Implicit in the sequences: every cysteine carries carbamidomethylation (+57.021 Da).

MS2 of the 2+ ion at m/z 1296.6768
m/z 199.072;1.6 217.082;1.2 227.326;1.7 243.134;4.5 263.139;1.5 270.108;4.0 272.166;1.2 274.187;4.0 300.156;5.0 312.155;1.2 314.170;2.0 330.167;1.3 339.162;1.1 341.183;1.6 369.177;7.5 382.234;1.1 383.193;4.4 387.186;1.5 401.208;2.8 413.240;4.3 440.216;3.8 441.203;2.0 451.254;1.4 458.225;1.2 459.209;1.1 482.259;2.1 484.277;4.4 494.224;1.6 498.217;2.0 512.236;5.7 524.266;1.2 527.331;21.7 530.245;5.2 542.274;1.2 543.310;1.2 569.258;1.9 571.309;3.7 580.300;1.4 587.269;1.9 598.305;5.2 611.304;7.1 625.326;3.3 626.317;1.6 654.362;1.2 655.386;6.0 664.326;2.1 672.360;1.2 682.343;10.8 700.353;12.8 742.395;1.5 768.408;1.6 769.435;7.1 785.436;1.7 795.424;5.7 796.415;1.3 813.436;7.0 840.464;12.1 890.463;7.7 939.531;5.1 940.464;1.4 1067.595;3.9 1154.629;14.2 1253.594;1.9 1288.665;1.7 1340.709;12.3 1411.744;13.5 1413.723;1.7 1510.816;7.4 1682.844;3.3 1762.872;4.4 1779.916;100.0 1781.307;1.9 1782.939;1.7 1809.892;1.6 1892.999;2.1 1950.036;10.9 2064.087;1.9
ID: ELASELGLPGDVAWSQVANQPGVVR
Confidence: confident
PTMs: none | Molecular formula: C114H182N32O37 | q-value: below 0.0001 | Organism: Myxococcus xanthus | Stretches of unproven order: E1-L2, P9-D11, P21-V23, V24-R25
Peak assignments: y2 (274.187), y5 (527.331), y6 (655.386), y7 (769.435), y8 (840.464), y9 (939.531), y10 (1067.595), y11 (1154.629), y12 (1340.709), y13 (1411.744), y14 (1510.816), y17 (1779.916), y17 2+ (890.463), y18 (1892.999), y19 (1950.036), b2 (243.134), b3 (314.170), b4 (401.208), b5 (530.245), b7 (700.353), b8 (813.436), y17-NH3 (1762.872), b4-H2O (383.193), b5-H2O (512.236), b6-H2O (625.326), b7-H2O (682.343), b8-H2O (795.424), a7 (672.360), a8 (785.436), internal SE-H2O (199.072), internal SE (217.082), internal PGD (270.108), internal ELG (300.156), internal SEL-H2O (312.155), internal SEL (330.167), internal PGDV (369.177), internal SELG (387.186), internal ELGL (413.240), internal PGDVA (440.216)

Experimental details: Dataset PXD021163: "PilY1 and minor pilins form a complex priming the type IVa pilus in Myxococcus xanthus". The sample was taken from Myxococcus xanthus DK 1622. Recorded for this sample: strain: DK1622 derivative. Enzyme: trypsin. Spectra were acquired on Q Exactive.